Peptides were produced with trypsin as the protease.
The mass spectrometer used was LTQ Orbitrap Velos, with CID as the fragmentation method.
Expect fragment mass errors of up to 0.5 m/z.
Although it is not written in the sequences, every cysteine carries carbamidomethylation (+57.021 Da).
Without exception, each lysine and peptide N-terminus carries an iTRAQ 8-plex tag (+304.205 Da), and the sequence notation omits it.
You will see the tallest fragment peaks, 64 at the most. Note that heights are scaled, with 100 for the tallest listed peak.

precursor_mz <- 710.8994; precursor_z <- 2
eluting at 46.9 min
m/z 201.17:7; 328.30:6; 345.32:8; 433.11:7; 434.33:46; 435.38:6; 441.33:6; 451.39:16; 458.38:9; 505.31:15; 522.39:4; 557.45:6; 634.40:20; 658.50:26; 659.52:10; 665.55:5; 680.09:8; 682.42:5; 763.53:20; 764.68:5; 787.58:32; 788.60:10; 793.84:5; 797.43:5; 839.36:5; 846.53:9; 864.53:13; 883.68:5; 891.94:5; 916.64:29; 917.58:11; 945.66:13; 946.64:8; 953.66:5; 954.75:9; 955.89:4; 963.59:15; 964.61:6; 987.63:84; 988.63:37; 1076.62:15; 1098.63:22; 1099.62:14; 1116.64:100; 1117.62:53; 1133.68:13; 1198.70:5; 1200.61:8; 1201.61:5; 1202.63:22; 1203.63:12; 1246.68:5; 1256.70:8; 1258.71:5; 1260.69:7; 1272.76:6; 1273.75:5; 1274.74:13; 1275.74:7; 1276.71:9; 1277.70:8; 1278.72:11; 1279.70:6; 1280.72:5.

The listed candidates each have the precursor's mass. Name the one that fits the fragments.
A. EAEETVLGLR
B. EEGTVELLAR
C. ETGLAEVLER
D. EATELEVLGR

It's A: EAEETVLGLR.

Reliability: 0.99
Ions assigned:
987.63,y9
434.33,b1
988.63,y9 iso1
787.58,y7
916.64,y8
658.50,y6
634.40,b3
763.53,b4
505.31,b2
1076.62,b7
963.59,b6
945.66,b6-18
864.53,b5
1133.68,b8
917.58,y8 iso1
788.60,y7 iso1
659.52,y6 iso1
458.38,y4
846.53,b5-18
345.32,y3
946.64,b6-18 iso1
441.33,y4-17
557.45,y5
328.30,y3-17
435.38,b1 iso1
964.61,b6 iso1
1246.68,b9
764.68,b4 iso1